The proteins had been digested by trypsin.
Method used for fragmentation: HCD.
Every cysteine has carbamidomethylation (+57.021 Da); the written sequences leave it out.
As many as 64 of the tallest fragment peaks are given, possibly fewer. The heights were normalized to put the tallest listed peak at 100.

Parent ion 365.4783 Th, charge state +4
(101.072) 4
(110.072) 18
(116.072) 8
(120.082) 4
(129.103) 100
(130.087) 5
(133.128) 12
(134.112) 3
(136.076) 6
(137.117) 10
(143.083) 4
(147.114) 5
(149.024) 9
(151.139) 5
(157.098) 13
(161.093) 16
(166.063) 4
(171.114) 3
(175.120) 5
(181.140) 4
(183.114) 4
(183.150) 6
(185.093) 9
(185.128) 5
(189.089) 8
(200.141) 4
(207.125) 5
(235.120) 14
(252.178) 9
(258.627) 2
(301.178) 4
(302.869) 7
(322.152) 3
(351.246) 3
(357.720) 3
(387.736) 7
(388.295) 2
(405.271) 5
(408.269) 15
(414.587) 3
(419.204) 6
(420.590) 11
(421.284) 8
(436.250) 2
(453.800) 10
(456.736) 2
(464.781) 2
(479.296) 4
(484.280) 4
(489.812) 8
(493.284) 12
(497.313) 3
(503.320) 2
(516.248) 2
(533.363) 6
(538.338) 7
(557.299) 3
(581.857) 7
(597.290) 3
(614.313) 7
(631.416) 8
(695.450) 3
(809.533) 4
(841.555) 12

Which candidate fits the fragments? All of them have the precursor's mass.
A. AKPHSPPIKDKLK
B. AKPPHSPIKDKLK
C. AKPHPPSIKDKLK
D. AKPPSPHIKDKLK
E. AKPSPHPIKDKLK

Option E: AKPSPHPIKDKLK. Totals of matched b and y ions: 9 for A, 9 for B, 7 for C, 8 for D and 11 for E.

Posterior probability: 99%
Peak annotations: 110.072 = imm H, 129.103 = y1-H2O, 130.087 = y1-NH3, 147.114 = y1, 183.114 = b2-NH3, 200.141 = b2, 322.152 = internal SPH, 388.295 = y3, 419.204 = internal PSPH, 420.590 = y11 3+, 421.284 = y7 2+, 489.812 = y8 2+, 503.320 = y4, 538.338 = y9 2+, 581.857 = y10 2+, 631.416 = y5, 695.450 = internal PIKDKL, 841.555 = y7